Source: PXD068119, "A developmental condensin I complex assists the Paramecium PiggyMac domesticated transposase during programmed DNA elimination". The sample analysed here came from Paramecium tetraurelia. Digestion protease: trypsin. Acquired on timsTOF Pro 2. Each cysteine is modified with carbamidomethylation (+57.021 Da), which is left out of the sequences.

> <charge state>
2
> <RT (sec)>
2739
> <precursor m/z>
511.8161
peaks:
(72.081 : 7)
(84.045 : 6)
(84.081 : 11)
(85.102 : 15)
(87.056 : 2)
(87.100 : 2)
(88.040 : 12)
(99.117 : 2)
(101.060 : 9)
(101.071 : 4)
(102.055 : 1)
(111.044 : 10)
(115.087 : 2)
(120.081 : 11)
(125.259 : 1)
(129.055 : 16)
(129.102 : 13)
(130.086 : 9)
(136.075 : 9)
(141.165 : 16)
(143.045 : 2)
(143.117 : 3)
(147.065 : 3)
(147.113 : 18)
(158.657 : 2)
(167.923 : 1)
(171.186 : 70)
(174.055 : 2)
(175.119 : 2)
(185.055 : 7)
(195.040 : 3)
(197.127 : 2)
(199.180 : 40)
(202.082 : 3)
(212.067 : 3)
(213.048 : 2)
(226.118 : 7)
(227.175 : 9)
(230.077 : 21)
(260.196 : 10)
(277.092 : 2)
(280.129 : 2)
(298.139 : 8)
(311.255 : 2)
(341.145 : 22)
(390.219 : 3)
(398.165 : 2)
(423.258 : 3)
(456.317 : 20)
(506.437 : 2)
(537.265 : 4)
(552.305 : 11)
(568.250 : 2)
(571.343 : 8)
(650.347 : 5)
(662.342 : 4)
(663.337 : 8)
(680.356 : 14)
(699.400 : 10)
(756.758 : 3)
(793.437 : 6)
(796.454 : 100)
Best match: LLPQDPVLK
Estimated probability: 99%
Mods: none
Formula: C48H83N11O13
Calculated mass: 1021.6172 Da
Share of listed intensity explained: 51%
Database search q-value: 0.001
Taxon: Paramecium tetraurelia
Order not shown by the fragments: P6-V7
Peak annotations: 72.081 imm V, 84.045 imm Q-NH3, 84.081 imm K-NH3, 88.040 imm D, 101.071 imm Q, 129.102 y1-H2O+, 130.086 y1-NH3+, 147.113 y1+, 199.180 a2+, 227.175 b2+, 260.196 y2+, 341.145 internal PQD, 390.219 y7-NH3++, 456.317 y4+, 537.265 internal PQDPV, 571.343 y5+, 650.347 internal PQDPVL, 699.400 y6+, 796.454 y7+